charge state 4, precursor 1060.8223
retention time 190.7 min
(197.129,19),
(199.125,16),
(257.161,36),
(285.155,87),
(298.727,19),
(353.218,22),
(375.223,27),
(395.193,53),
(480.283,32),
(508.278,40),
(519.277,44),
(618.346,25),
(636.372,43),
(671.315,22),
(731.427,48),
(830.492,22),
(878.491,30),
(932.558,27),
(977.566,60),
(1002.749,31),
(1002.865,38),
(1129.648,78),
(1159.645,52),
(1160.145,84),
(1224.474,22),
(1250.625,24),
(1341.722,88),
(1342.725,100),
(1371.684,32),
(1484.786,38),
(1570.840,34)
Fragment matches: 375.223 y(3) +IDK; 519.277 y(5) +SG; 618.346 y(6) +V; 731.427 y(7) +L; 830.492 y(8) +V; 1129.648 y(11) +PTT; 1341.722 y(13) +PD; 1159.645 y(22)++; 285.155 b(3) +GNL; 1484.786 b(14); 257.161 a(3); 197.129 int VP; 395.193 int PPAE; 508.278 int PPAEI; 636.372 int PPAEIK; 1160.145 y(22)++ iso1; 1342.725 y(13) iso1
Putative peptide: GNLLALTLGYSHMIYFQPPAEIKIEVPDPTTVLVSGIDK (90%)
Modified residues: none | Elemental formula: C196H311N45O57S | Theoretical neutral mass: 4239.2541 Da | Matched intensity: 68% | From protein: Large ribosomal subunit protein uL6 (rplF, Q8KAI6) | Measured neutral mass: 4239.260 Da | Order not fixed by the main ion series: G1-L3, L4-I14, Y15-Q17, P18-V26, P27-D28, P29-T31, S35-G36, I37-K39

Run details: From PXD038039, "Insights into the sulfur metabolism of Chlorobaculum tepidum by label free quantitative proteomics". Taxonomy: Chlorobaculum tepidum TLS. Experimental condition: material: whole cell lysate; time: 20 hours post incubation. Enzyme: trypsin. Fragmentation was carried out by HCD.